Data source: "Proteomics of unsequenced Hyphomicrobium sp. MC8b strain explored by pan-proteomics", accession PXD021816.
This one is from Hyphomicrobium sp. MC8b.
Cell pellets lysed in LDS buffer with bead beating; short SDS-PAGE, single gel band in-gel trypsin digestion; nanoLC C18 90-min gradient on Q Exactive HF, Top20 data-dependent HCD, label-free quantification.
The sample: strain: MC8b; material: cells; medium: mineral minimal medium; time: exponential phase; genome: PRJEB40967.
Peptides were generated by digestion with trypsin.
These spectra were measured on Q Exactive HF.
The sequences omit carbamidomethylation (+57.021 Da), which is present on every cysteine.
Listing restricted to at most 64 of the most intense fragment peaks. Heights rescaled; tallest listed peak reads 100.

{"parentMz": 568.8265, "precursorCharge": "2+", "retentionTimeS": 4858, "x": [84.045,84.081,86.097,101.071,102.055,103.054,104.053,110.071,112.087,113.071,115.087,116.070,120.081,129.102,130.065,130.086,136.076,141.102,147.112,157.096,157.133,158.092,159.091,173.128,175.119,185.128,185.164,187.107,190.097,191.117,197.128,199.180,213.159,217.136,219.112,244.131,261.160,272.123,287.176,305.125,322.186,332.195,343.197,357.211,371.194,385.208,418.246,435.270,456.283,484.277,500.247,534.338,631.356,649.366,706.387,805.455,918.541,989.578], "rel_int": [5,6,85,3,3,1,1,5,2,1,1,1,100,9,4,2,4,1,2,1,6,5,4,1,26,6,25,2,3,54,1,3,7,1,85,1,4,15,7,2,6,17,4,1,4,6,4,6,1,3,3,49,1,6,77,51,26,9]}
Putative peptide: FALVGDVIFR
Estimated probability: 0.50
Competing matches: FALVGDVLFR 0.50
Measured neutral mass: 1135.638 Da
Fragment ions (first sequence):
- immonium L/I, 86.097
- immonium R-NH3, 112.087
- immonium F, 120.081
- internal-VG-CO, 129.102
- internal-VG, 157.096
- internal-AL-CO, 157.133
- y1-NH3, 158.092
- y1, 175.119
- internal-AL, 185.128
- internal-LV-CO, 185.164
- a2, 191.117
- internal-LV, 213.159
- b2, 219.112
- internal-IF, 261.160
- internal-VGD, 272.123
- y2, 322.186
- b3, 332.195
- internal-VGDV, 371.194
- internal-LVGD, 385.208
- y3-NH3, 418.246
- y3, 435.270
- y4, 534.338
- y5-H2O, 631.356
- y5, 649.366
- y6, 706.387
- y7, 805.455
- y8, 918.541
- y9, 989.578